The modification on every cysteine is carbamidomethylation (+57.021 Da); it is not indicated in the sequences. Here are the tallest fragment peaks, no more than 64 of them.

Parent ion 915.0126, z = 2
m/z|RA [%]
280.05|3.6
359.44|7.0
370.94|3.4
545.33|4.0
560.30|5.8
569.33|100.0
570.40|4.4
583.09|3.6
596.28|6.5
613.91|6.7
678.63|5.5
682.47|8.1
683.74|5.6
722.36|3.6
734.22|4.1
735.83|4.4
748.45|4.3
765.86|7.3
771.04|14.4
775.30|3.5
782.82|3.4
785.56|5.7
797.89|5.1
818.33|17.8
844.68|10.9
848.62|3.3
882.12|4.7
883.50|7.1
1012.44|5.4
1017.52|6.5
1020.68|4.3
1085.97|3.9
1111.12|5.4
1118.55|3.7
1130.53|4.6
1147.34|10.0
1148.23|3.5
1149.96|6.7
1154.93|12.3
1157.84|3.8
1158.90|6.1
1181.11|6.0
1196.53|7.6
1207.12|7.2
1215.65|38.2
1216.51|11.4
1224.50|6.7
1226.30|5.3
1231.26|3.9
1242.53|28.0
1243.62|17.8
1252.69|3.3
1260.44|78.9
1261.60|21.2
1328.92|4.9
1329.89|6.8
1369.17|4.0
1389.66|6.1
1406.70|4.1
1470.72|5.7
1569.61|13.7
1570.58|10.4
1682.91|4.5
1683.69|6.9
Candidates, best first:
  AAVGSDLGM(ox)DTLLPLVLK (99%)
PTMs: oxidation on M9; Share of listed intensity explained: 62%; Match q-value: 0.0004; Specificity: one end was not made by the enzyme
Annotation: y5 at 569.33; y5 isotope at 570.40; b7-H2O at 596.28; y6 at 682.47; y13++ at 722.36; y14++ at 765.86; b9 at 818.33; b12 at 1147.34; b12 isotope at 1148.23; y11 at 1215.65; y11 isotope at 1216.51; b13-H2O at 1242.53; b13-H2O isotope at 1243.62; b13 at 1260.44; b13 isotope at 1261.60; y12 at 1328.92; b15 at 1470.72; b16 at 1569.61; b16 isotope at 1570.58; b17 at 1682.91

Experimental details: The study covers Acetobacterium wieringae and Anaerotignum neopropionicum DSM 3847. Sample details: strain: Acetobacterium wieringae strain JM + Anaerotignum neopropionicum DSM 3847; material: cell pellet; treatment: carbon monoxide with 20 mM acetate; medium: basal medium with 1 mM formate, 0.1 g/L yeast extract, 20 mM acetate, CO/N2/CO2 (50:30:20) headspace; time: day 15; extract: SDS lysate, in-gel trypsin digest; fraction: gel slice 2. The proteins were cleaved with trypsin. Measured on LTQ Orbitrap (CID). Expect fragment mass errors of up to 0.5 m/z.